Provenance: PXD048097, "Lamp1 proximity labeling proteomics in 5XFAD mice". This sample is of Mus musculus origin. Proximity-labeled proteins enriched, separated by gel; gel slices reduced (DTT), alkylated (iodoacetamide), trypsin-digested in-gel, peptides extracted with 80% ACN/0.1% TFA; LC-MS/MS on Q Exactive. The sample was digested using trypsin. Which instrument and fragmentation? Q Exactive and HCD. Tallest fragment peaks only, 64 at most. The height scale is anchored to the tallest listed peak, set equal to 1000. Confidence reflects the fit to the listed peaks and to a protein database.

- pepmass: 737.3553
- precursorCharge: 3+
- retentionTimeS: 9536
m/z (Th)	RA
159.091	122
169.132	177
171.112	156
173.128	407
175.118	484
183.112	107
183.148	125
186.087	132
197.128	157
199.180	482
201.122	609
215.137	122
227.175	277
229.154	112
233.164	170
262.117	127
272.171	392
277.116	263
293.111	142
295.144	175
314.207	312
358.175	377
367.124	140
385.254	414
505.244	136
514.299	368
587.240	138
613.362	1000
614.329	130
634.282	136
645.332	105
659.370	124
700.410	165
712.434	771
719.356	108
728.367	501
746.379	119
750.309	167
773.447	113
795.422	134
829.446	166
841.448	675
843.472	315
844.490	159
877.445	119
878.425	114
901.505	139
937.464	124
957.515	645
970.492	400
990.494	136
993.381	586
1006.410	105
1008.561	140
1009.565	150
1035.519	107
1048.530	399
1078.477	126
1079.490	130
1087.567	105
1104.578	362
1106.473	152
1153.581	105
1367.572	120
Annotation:
m/z 613.36: y5+
m/z 712.43: y6+
m/z 957.52: y8+
m/z 993.38: b8+
m/z 175.12: y1+
m/z 385.25: y3+
m/z 272.17: y2+
m/z 514.30: y4+
m/z 1104.58: y9+
m/z 843.47: y7+
m/z 750.31: b6+
m/z 1106.47: b9+
m/z 587.24: b5+
m/z 1079.49: a9+ isotope
m/z 1078.48: a9+
m/z 1367.57: b11+
m/z 1087.57: y9-NH3+
Ranked matches:
1. ARN(deam)DEYENLFNMVVEIPR [90%]
Chemical formula: C96H148N26O32S
Monoisotopic mass: 2209.0474 Da
Error: -1.5 ppm
Share of listed intensity explained: 40%
Bond coverage: 12 of 17
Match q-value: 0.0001
Taxon: Mus musculus